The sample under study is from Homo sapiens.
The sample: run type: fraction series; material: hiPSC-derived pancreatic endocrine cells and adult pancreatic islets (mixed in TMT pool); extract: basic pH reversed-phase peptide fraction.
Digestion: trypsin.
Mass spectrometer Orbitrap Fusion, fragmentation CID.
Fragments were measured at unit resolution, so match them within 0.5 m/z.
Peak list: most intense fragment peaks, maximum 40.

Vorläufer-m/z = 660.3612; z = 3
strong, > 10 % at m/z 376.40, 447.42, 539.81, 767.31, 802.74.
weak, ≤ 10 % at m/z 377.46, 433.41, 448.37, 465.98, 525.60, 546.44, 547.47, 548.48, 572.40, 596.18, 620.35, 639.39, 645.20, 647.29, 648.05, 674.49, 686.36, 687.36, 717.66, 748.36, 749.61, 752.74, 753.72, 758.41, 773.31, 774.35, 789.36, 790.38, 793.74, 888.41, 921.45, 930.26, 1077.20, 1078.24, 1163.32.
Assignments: 376.40: y_1, 447.42: y_2, 546.44: y_3, 789.36: y_5, 647.29: y_9++, 686.36: b_4, 930.26: b_6, 465.98: b_6++, 596.18: b_8++, 717.66: b_10++, 767.31: b_11++, 802.74: b_12++, 377.46: y_1 isotope, 448.37: y_2 isotope, 687.36: b_4 isotope, 790.38: y_5 isotope
Hits:
* (tmt)-NDLNPM(ox)FLDQVAK(tmt): 99%
Modified residues: a TMT 6/10/11-plex tag on the N-terminus, oxidation on M6 and a TMT 6/10/11-plex tag on K13
Formula: C82[13C]8H145N19[15N]2O26S
Calculated mass: 1978.0599 Da
Error: +0.9 ppm
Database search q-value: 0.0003
Source protein: Phospholipase A-2-activating protein (PLAA, Q9Y263)
Organism: Homo sapiens
Residues the ladder does not order: N1-N4, P5-M6, F7-L8, D9-Q10